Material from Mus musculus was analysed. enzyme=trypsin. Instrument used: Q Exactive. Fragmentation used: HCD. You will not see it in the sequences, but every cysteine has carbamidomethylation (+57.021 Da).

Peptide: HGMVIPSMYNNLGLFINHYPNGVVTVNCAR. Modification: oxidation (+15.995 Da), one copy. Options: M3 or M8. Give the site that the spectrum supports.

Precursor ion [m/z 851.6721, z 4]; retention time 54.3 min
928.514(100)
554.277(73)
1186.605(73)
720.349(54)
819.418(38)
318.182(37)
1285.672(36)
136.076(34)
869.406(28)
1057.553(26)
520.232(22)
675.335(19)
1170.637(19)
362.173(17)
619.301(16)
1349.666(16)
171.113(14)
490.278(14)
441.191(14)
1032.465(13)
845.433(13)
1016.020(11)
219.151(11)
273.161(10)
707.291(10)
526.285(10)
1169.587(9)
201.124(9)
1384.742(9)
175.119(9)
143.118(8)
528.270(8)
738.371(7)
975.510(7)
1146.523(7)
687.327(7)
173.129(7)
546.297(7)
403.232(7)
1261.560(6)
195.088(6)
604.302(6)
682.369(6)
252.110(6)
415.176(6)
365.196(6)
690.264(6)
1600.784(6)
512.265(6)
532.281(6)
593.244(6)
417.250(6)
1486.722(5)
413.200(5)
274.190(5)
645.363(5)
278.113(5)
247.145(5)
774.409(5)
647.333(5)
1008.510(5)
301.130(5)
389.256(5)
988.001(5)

Result: site M3, HGM(ox)VIPSMYNNLGLFINHYPNGVVTVNCAR. There is a fit between b4 at 441.191, b5 at 554.277 and b7 at 738.371 and M3, and none between b4 at 441.191, b5 at 554.277 and b7 at 738.371 and M8.

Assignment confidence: confident
Peaks accounted for:
136.076	imm Y
173.129	int. VT-28
175.119	y1
195.088	b2
201.124	int. VT
252.110	int. NH
278.113	int. YN
301.130	int. HY
365.196	int. INH
413.200	a4
415.176	int. NHY
441.191	b4
490.278	b5-64
512.265	int. FINH
520.232	y4
526.285	a5
554.277	b5
593.244	int. PSMYN
619.301	y5
675.335	y12^2
687.327	b12^2
720.349	y6
738.371	b7
819.418	y7
869.406	b8
975.510	y9
1016.020	y18^2
1032.465	b9
1146.523	b10
1169.587	y11-17
1186.605	y11
1349.666	y12
1486.722	y13
1600.784	y14
Another precursor seems to contribute: AVFVDLEPTVIDEVR, charge 2, m/z 851.46; its peaks: b2 171.113, y2 274.190, b3 318.182, y3 403.232, b4 417.250, b5 532.281, b6 645.363, b7 774.409, y8 928.514, y9 1057.553, y10 1170.637, y11 1285.672, y12 1384.742